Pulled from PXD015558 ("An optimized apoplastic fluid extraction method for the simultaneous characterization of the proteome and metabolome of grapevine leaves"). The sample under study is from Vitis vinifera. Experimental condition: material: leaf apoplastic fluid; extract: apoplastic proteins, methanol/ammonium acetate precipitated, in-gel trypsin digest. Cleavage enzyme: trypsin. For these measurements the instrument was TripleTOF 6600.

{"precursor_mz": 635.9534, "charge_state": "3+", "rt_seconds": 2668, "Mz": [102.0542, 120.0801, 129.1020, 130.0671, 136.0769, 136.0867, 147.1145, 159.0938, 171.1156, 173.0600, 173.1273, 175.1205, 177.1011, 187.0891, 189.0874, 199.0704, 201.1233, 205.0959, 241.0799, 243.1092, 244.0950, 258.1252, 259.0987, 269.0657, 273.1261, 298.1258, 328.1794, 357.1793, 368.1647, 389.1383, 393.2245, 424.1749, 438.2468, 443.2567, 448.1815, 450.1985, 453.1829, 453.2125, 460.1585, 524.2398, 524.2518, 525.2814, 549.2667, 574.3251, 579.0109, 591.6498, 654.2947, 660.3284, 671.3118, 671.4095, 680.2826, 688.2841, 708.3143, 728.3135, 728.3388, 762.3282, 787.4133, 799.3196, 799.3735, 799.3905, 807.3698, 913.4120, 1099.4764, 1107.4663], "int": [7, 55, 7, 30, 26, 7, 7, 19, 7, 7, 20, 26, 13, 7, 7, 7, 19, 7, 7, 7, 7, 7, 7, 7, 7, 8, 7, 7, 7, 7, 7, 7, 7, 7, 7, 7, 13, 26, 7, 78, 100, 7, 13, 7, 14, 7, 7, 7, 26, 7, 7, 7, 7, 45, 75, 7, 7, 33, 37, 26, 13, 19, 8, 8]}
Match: VTGYQEEWNAGFAYDR (99%)
Molecular formula: C86H116N22O28 | Calculated monoisotopic mass: 1904.8329 Da | Neutral mass: 1904.838 Da
Fragment assignments:
102.0542: imm(E)
120.0801: imm(F)
136.0769: imm(Y)
159.0938: imm(W)
173.1273: a2
175.1205: y1
177.1011: internal-GF-CO
201.1233: b2
205.0959: internal-GF
243.1092: internal-NAG
273.1261: y2-NH3
450.1985: internal-TGYQ
453.2125: y3
524.2518: y4
549.2667: b5
654.2947: y5-NH3
671.3118: y5
728.3388: y6
799.3735: y7
807.3698: b7
913.4120: y8
1099.4764: y9
1107.4663: b9